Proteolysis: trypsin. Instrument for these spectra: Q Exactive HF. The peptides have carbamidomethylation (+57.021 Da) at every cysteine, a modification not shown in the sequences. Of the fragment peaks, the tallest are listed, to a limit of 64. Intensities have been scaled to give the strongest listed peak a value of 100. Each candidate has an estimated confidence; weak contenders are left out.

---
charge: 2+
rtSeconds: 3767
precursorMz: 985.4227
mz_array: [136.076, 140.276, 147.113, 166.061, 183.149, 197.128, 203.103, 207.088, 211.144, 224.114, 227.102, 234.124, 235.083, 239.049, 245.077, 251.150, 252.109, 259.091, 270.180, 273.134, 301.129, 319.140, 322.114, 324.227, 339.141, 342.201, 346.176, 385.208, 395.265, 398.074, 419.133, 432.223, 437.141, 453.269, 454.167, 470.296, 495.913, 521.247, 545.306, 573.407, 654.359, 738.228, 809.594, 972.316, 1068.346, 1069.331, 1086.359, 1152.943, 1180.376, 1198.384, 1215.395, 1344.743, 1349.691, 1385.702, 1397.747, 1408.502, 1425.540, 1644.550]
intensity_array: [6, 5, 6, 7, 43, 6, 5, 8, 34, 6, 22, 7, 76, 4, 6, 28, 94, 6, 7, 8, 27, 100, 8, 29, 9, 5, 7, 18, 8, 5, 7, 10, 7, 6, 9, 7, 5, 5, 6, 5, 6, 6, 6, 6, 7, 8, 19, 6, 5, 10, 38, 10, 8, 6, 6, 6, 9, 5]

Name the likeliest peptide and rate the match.
NHSDEGDESDEPILLHY, probability 99%

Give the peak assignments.
immonium Y = 136.076 | int PI-CO = 183.149 | int PI = 211.144 | a(2) = 224.114 | int EP = 227.102 | b(2)-NH3 = 235.083 | int DE = 245.077 | int LH = 251.150 | b(2) = 252.109 | y(2)-H2O = 301.129 | y(2) = 319.140 | b(3)-NH3 = 322.114 | int PIL = 324.227 | b(3) = 339.141 | y(3) = 432.223 | b(4)-NH3 = 437.141 | int EPIL = 453.269 | b(4) = 454.167 | y(4) = 545.306 | b(7)-NH3 = 738.228 | b(10)-H2O = 1068.346 | b(10)-NH3 = 1069.331 | b(10) = 1086.359 | b(11)-NH3 = 1198.384 | b(11) = 1215.395 | b(13)-NH3 = 1408.502 | b(13) = 1425.540

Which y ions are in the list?
y2, y3 and y4.